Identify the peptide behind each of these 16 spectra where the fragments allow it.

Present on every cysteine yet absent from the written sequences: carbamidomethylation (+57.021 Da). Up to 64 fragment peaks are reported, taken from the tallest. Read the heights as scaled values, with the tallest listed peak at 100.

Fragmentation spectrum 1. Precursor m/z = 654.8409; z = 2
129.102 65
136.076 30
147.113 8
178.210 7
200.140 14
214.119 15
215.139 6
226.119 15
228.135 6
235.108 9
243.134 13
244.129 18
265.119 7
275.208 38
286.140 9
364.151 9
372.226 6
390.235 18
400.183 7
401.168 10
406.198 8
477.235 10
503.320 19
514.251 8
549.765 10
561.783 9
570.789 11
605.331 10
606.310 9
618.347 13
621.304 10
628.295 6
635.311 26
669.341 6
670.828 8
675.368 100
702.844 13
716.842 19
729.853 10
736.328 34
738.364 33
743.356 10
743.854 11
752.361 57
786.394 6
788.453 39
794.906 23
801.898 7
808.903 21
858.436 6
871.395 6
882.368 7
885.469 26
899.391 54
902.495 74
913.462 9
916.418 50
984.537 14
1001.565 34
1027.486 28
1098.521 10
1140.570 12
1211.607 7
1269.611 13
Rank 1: unknown

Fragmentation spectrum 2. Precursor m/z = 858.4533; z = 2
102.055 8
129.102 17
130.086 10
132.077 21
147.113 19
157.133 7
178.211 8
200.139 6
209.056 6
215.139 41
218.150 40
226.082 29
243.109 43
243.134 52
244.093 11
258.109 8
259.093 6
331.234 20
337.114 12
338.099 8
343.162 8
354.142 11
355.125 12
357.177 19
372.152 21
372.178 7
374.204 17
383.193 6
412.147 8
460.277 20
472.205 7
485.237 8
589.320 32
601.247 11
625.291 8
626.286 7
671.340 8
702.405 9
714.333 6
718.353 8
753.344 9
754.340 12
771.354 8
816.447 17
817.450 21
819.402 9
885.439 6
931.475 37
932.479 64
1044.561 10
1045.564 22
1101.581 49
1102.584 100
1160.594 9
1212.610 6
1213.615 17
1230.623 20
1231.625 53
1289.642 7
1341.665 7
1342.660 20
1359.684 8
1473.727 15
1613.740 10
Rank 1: NELNAKIDSVEKNLQ selected as M+1 (more likely than not); NELN(deam)AKIDSVEKNLQ (less likely)
The extra dalton could be deamidation or an isotope peak.
Peak annotations for the leading candidate:
mz,ion
932.479,y8
243.134,y2-NH3
226.082,b2-H2O
1045.564,y9
817.450,y7
1342.660,b12 isotope
357.177,b3
374.204,y3
1213.615,b11
244.093,b2
671.340,b12++
102.055,imm. E
1341.665,b12

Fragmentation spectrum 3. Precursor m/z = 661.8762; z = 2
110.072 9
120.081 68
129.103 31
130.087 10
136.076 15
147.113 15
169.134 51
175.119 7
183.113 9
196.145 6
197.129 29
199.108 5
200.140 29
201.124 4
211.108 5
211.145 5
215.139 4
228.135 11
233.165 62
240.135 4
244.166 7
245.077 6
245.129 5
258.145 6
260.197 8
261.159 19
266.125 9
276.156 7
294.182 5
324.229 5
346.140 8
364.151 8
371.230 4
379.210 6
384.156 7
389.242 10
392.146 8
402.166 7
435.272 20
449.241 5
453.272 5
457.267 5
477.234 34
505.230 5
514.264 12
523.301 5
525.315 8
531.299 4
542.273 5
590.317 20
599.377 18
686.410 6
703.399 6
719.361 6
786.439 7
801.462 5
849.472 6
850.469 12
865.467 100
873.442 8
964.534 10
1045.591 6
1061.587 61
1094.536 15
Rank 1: KIFKSENITNK selected as M+1 (about even); KIFKSEN(deam)ITNK (less likely); KIFKSENITN(deam)K (less likely)
Peak annotations for the leading candidate:
mz,ion
120.081,imm. F
1061.587,b9
129.103,y1-H2O
261.159,y2
147.113,y1
130.087,y1-NH3
389.242,b3
294.182,b5-NH3++
457.267,y4-H2O
531.299,b9++
371.230,b3-H2O

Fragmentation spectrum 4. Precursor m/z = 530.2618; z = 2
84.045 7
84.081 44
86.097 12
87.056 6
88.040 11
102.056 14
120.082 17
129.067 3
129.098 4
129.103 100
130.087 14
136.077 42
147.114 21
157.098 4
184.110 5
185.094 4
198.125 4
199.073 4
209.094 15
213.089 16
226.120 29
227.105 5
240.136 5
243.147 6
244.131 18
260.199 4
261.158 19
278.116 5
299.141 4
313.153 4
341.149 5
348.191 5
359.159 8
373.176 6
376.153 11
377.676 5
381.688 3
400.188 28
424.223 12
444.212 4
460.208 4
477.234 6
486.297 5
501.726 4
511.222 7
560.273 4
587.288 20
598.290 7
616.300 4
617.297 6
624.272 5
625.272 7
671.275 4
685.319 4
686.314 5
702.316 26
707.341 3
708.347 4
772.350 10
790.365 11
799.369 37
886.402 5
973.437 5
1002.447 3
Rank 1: APFGN(deam)VN(deam)PNK (highly likely); APFGN(deam)VNPN(deam)K (less likely); APFGN(deam)VNPNK selected as M+1 (less likely)
Share of listed intensity explained: 45%
Bonds covered: 4 of 9
Order taken from the database: A1-V6
Peak annotations for the leading candidate:
mz,ion
129.103,y1-H2O
84.081,imm. K-NH3
799.369,b8
702.316,b7
147.114,y1
587.288,b6
261.158,y2
244.131,y2-NH3
120.082,imm. F
130.087,y1-NH3
243.147,y2-H2O
87.056,imm. N

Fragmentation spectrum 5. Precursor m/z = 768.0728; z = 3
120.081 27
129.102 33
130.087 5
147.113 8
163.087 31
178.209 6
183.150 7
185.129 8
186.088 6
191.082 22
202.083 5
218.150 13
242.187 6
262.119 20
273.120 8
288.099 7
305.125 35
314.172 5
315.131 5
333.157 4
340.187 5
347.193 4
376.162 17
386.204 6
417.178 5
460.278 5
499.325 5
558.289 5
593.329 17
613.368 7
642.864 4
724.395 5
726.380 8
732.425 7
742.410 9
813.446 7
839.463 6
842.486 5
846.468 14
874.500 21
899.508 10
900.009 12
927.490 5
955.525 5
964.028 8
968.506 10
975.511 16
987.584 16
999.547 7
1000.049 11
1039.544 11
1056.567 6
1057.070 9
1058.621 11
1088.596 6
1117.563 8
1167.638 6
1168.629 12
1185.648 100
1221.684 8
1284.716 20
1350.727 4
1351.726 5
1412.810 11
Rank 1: (ac)-FN(deam)AENSAIKVPLENGSKIEAK (highly likely)
Share of listed intensity explained: 58%
Bonds covered: 16 of 20
Order taken from the database: S6-I8, G15-K17
Peak annotations:
mz,ion
1185.648,y11
129.102,y1-H2O
120.081,imm. F
1284.716,y12
593.329,y11++
975.511,y9
846.468,y8
218.150,y2
900.009,y17++ isotope
1168.629,y11-NH3
1000.049,y19++ isotope
1412.810,y13
899.508,y17++
1057.070,y20++
273.120,NSA internal
185.129,AI internal
964.028,y18++
147.113,y1
1117.563,b10
999.547,y19++
732.425,y7
1167.638,y11-H2O
242.187,IK internal
1088.596,y10
386.204,NSAI internal
314.172,IEA internal
955.525,y18-NH3++
315.131,AEN internal
130.087,y1-NH3
340.187,PLE internal
460.278,y4
842.486,y16++
202.083,NS internal
347.193,y3
642.864,y12++

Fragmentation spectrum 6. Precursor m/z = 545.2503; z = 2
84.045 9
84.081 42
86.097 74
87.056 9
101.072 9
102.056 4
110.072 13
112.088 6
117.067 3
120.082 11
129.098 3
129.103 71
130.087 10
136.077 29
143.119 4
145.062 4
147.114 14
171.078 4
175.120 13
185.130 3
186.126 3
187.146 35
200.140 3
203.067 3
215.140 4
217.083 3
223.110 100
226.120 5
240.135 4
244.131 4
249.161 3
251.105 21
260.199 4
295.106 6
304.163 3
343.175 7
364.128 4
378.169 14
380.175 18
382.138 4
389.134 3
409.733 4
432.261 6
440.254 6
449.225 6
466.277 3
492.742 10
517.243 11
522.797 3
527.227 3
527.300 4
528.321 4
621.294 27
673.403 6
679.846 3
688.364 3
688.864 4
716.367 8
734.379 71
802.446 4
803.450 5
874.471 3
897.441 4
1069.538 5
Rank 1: (ac)-FTSS(ph)ERLK (about even); (ac)-FT(ph)SSERLK (less likely); (ac)-FTS(ph)SERLK (less likely)
These differ only in where the modification sits.
Peak annotations for the leading candidate:
mz,ion
86.097,imm. L/I
129.103,y1-H2O
84.081,imm. K-NH3
378.169,b3
147.114,y1
120.082,imm. F
130.087,y1-NH3
84.045,imm. E-H2O
112.088,imm. R-NH3
802.446,y7-H3PO4
528.321,y4-NH3
102.056,imm. E
260.199,y2

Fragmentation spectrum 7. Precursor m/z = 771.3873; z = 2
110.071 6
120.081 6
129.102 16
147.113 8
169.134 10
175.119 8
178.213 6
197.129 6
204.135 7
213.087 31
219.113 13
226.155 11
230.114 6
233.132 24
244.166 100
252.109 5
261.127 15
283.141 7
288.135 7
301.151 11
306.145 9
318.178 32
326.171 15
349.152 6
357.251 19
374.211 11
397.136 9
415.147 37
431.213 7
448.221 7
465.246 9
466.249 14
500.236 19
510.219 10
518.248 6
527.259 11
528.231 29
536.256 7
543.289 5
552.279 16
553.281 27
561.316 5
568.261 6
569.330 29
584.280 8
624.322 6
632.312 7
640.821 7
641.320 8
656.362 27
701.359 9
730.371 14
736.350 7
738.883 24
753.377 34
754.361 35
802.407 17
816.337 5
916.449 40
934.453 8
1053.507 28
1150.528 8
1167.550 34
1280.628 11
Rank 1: (ac)-FLSHKDDSPDLPK selected as M+1 (almost certain)
Share of listed intensity explained: 32%
Bonds covered: 6 of 12
Order taken from the database: F1-H4, K5-D7, P9-D10
Peak annotations:
mz,ion
244.166,y2
415.147,DDSP internal
754.361,y7-NH3
569.330,y5
656.362,y6
357.251,y3
129.102,y1-H2O
326.171,PDL internal
226.155,y2-H2O
527.259,b4
147.113,y1
110.071,imm. H
120.081,imm. F

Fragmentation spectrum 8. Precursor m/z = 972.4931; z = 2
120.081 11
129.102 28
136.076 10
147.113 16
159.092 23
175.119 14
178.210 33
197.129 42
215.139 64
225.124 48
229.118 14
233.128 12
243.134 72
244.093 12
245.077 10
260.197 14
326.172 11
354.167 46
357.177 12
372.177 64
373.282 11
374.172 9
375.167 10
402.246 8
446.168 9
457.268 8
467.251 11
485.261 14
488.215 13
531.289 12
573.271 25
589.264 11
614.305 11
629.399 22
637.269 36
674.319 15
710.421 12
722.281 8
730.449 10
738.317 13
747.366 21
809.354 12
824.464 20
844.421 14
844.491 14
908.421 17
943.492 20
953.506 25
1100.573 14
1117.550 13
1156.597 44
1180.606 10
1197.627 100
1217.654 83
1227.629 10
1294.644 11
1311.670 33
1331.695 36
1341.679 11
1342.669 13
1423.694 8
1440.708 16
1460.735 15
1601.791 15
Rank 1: unidentified

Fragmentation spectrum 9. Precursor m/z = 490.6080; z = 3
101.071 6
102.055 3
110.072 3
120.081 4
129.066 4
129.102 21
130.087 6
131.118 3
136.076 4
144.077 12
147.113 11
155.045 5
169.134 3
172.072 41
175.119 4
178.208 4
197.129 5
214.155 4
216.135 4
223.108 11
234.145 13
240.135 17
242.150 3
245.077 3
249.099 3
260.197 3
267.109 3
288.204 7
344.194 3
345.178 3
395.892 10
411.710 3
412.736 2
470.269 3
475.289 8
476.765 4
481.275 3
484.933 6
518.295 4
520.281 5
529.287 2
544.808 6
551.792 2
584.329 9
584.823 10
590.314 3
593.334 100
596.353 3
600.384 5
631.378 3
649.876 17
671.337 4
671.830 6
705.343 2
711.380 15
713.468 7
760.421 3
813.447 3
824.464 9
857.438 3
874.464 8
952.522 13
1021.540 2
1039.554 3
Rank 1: (ac)-QIPVRKDDIQSK selected as M+1 (highly likely); (ac)-Q(deam)IPVRKDDIQSK (less likely)
The extra dalton could be deamidation or an isotope peak.
Share of listed intensity explained: 50%
Bonds covered: 8 of 11
Order taken from the database: V4-K6, I9-Q10
Peak annotations for the leading candidate:
mz,ion
593.334,y10++
129.102,y1-H2O
649.876,y11++
711.380,PVRKDD internal
234.145,y2
147.113,y1
395.892,y10+++
584.823,y10-NH3++
584.329,y10-H2O++
475.289,y4
130.087,y1-NH3
101.071,imm. Q
544.808,y9++
216.135,y2-H2O
345.178,y3-NH3
590.314,y5
596.353,PVRKD internal
344.194,y3-H2O
705.343,y6

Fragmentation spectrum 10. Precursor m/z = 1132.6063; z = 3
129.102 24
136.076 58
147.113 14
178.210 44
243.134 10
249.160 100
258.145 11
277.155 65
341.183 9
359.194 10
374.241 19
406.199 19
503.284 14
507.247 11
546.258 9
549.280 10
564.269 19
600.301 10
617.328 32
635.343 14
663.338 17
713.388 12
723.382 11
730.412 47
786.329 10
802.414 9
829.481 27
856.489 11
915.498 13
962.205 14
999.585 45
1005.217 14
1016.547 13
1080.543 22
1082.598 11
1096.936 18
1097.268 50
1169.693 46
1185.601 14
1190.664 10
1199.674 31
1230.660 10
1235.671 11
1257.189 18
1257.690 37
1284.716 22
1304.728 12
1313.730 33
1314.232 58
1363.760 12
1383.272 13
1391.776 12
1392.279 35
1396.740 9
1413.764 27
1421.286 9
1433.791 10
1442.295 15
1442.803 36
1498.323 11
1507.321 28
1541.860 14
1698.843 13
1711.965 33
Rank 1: unidentified

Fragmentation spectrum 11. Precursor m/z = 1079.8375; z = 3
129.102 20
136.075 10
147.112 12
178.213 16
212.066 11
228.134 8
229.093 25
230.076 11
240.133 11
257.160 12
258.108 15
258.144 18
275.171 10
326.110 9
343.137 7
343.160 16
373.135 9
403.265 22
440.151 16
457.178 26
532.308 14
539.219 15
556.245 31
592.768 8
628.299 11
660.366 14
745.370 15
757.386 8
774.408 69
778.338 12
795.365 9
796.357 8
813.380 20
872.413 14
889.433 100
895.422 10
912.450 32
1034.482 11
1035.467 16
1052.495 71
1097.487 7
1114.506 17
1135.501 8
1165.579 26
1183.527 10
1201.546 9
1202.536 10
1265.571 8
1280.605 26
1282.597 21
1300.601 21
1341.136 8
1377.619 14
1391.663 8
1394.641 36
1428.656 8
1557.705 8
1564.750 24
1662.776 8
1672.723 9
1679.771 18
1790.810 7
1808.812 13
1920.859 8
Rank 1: NNNNVKEVSDSVQEDGLNDLYN(deam)NQEKQK selected as M+1 (more likely than not); NNNNVKEVSDSVQEDGLNDLYNN(deam)QEKQK selected as M+1 (less likely)
Peak annotations for the leading candidate:
mz,ion
889.433,y7
1052.495,y8
774.408,y6
1394.641,y11
912.450,b8
556.245,b5
1165.579,y9
457.178,b4
1280.605,y10
229.093,b2
1564.750,y13
403.265,y3
1282.597,b12-H2O
1300.601,b12
813.380,b7
129.102,y1-H2O
258.144,y2-NH3
1679.771,y14
1114.506,b10
343.160,LND internal
440.151,b4-NH3
1035.467,y8-NH3
745.370,y12-H2O++
258.108,QE internal
539.219,b5-NH3
660.366,y5
872.413,y7-NH3
1377.619,y11-NH3
532.308,y4
1808.812,y15
147.112,y1
257.160,y2-H2O
230.076,ND internal
1034.482,y8-H2O
212.066,b2-NH3
1183.527,b11-H2O
275.171,y2
895.422,b8-NH3
136.075,imm. Y
1202.536,b11 isotope
373.135,QED internal
326.110,b3-NH3
1201.546,b11
1672.723,b15
795.365,b7-H2O
228.134,VQ internal
1662.776,y14-NH3
1341.136,y23++
592.768,b11-NH3++
757.386,y6-NH3
1428.656,b13
796.357,b7-NH3
1557.705,b14
1097.487,b10-NH3
343.137,b3
1790.810,y15-H2O

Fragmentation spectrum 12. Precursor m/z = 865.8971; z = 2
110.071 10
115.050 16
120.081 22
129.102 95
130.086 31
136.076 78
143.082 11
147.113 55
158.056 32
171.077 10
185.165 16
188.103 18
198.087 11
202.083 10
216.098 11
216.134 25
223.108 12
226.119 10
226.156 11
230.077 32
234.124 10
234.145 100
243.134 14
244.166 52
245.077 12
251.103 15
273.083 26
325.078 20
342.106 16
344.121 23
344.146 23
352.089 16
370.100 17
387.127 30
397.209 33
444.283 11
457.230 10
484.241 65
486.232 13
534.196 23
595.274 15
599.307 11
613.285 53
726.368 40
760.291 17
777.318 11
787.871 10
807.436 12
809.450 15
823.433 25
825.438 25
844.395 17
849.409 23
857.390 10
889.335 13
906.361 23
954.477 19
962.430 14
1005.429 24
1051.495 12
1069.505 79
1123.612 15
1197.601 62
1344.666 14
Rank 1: (ac)-N(deam)DNFKDEVIESYSK (about even); (ac)-NDN(deam)FKDEVIESYSK (less likely)
These differ only in where the modification sits.
Peak annotations for the leading candidate:
mz,ion
234.145,y2
129.102,y1-H2O
1069.505,y9
136.076,imm. Y
484.241,y4
1197.601,y10
147.113,y1
613.285,y5
726.368,y6
397.209,y3
230.077,DN internal
130.086,y1-NH3
825.438,y7
216.134,y2-H2O
1005.429,b8
344.146,DEV internal
120.081,imm. F
954.477,y8
595.274,y5-H2O
251.103,SY internal
1344.666,y11
243.134,IE internal
1051.495,y9-H2O
245.077,a2
223.108,SY-CO internal
599.307,y10++
457.230,DEVI internal
202.083,DN-CO internal

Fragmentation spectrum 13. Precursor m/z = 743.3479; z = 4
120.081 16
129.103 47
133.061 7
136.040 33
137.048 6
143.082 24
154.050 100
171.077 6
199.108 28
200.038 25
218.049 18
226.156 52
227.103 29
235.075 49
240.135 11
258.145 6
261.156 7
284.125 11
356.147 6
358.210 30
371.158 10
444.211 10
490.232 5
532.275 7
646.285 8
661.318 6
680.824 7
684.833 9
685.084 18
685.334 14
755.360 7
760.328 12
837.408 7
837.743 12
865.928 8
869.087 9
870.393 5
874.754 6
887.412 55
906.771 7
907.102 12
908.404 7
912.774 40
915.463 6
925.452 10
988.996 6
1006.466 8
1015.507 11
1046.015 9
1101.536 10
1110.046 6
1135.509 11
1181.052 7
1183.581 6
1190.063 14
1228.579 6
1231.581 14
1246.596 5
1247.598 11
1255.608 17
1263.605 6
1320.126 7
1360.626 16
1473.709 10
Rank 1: SM(ox)PEGSFQNFVEKIESEKPEESSPKN (almost certain)
Share of listed intensity explained: 47%
Bonds covered: 19 of 25
Order taken from the database: S1-M2, G5-S6, E12-K13, S16-E17, P19-E20
Peak annotations:
mz,ion
887.412,y8
235.075,b2
912.774,y24+++
358.210,y3
685.084,y24++++ isotope
1255.608,y22++
120.081,imm. F
1360.626,y12
685.334,y24++++ 2nd isotope
1231.581,y11
837.743,y22+++ isotope
284.125,PEG internal
1015.507,y9
444.211,y8++
371.158,PEGS internal
1101.536,y19-NH3++
1473.709,y13
1046.015,y18++
684.833,y24++++
646.285,PEGSFQ internal
865.928,y15++
532.275,y5
1320.126,y23++
133.061,y1
261.156,y2
837.408,y22+++
1110.046,y19++
661.318,y6
1183.581,y20++
988.996,y17++
356.147,PEE internal
171.077,b2-CH4SO
915.463,y16++
1246.596,y22-H2O++
490.232,NFVE internal

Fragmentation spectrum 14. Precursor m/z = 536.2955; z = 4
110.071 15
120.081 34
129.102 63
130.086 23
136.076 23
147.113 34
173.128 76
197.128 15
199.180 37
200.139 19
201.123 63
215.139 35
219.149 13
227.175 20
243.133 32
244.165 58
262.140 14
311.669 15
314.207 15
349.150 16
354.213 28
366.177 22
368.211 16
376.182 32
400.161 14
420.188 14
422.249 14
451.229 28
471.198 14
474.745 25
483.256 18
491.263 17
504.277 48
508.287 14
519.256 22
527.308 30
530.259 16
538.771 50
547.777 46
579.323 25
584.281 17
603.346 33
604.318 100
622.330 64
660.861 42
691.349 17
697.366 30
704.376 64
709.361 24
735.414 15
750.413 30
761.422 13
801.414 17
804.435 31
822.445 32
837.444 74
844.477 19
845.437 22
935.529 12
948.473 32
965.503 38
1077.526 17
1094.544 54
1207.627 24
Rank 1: no reliable match

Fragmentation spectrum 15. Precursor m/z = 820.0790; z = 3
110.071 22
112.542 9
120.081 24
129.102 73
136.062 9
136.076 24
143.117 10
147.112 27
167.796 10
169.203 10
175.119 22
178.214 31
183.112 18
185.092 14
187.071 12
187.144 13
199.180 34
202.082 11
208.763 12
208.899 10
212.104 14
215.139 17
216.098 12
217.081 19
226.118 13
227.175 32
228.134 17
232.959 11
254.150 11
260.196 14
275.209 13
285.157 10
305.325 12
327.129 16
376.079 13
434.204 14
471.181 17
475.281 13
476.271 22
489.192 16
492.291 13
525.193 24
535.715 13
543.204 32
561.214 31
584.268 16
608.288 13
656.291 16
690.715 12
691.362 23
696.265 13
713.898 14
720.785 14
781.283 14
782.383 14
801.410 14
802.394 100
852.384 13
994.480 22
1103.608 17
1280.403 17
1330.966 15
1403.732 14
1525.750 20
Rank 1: no peptide assigned

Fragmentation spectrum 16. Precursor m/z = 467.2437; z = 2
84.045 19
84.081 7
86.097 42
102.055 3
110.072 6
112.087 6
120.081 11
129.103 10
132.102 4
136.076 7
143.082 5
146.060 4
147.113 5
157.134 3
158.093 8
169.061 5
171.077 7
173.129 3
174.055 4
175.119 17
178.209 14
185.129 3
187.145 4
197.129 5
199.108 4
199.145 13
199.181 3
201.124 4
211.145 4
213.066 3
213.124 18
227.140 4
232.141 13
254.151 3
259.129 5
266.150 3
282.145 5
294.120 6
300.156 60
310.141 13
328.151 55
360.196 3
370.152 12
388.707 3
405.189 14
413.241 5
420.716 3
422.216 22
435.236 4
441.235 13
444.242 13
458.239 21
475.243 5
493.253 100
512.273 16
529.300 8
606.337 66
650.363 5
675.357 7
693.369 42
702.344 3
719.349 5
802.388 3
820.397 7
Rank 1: none found

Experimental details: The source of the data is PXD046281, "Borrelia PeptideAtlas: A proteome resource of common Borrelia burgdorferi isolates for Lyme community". Sample organism: Borreliella burgdorferi.